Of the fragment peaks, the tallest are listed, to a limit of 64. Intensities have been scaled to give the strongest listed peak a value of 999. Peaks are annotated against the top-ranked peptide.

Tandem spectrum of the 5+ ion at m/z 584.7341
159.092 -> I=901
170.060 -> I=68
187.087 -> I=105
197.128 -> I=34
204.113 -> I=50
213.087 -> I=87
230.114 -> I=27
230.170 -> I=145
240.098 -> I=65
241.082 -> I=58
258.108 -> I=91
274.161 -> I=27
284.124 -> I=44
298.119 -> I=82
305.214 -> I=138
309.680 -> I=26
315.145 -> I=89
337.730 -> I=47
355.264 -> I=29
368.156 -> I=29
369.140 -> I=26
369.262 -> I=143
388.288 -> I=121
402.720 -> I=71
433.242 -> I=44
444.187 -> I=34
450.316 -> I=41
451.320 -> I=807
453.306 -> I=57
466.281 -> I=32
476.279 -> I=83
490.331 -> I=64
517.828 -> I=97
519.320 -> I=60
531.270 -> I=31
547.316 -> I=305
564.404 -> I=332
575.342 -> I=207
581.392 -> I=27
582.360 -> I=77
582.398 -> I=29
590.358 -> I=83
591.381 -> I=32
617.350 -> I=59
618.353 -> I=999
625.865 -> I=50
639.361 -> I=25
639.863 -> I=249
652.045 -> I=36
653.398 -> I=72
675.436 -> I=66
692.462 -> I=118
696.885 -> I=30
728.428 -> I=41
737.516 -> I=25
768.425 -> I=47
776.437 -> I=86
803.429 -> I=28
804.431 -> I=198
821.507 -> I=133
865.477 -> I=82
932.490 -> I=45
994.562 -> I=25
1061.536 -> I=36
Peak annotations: 451.32 y1 +K[TMTpro], 582.36 y2 +M, 653.40 y3 +A, 768.43 y4 +D, 865.48 y5 +P, 433.24 y5(2+), 728.43 y8(2+) +GK[TMTpro]T, 737.52 b1 +[TMTpro]-K[TMTpro], 369.26 b1(2+), 453.31 b3(2+) +PA, 517.83 b4(2+) +E, 575.34 b5(2+) +D, 639.86 b6(2+) +E, 652.05 b9(3+) +WGK[TMTpro], 284.12 internal PDA, 591.38 internal GK[TMTpro]T, 159.09 imm(W), 305.21 cleaved tag
Rank 1: [TMTpro]-K[TMTpro]PAEDEWGK[TMTpro]TPDAMK[TMTpro]
Certainty: very strong
PTMs: a TMTpro tag on the N-terminus, a TMTpro tag on K1, a TMTpro tag on K9 and a TMTpro tag on K15; Formula: C106[13C]28H215N23[15N]8O37S; Calculated mass: 2918.6318 Da; Matched intensity: 42%; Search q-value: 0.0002; Protein: Ferritin light chain (FTL, P02792); Position in protein: 84-98; Protein's organism: Homo sapiens; Order not fixed by the main ion series: P2-A3, G8-K9

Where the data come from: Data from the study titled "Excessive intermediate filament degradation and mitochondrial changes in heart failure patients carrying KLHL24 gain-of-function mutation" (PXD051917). Species of origin: Homo sapiens. Digestion protease: trypsin. The instrument in this experiment was Orbitrap Exploris 480; ions were fragmented by HCD.